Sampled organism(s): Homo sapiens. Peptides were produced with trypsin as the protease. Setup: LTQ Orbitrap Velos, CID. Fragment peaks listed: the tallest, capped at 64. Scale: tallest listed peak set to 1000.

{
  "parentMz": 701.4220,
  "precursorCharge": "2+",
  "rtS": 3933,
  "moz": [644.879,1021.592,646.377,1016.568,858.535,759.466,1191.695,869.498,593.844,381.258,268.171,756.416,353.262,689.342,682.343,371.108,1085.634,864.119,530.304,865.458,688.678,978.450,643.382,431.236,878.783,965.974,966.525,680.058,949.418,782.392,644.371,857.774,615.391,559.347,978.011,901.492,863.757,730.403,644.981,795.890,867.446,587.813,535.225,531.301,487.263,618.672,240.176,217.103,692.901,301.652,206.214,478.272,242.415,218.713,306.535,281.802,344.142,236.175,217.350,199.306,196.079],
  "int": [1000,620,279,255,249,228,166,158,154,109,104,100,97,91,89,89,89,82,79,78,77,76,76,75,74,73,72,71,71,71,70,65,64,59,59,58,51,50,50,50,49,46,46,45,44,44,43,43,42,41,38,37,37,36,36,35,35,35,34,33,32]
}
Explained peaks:
559.347 → y5
646.377 → y6
759.466 → y7
858.535 → y8
1021.592 → y9
1191.695 → y11
644.879 → y12^2
643.382 → b6
1085.634 → b10
615.391 → a6
692.901 → prec-NH3^2
Putative IDs:
#1 IPGIYVLSLEIGK (very strong, 99%)
Mods: none
Molecular formula: C67H112N14O18
Monoisotopic mass: 1400.8279 Da
Bond coverage: 8 of 12
Protein match: Palmitoyl-protein thioesterase 1 (PPT1, P50897)
Taxon: Homo sapiens
Residues the ladder does not order: G3-I4, L9-E10, I11-K13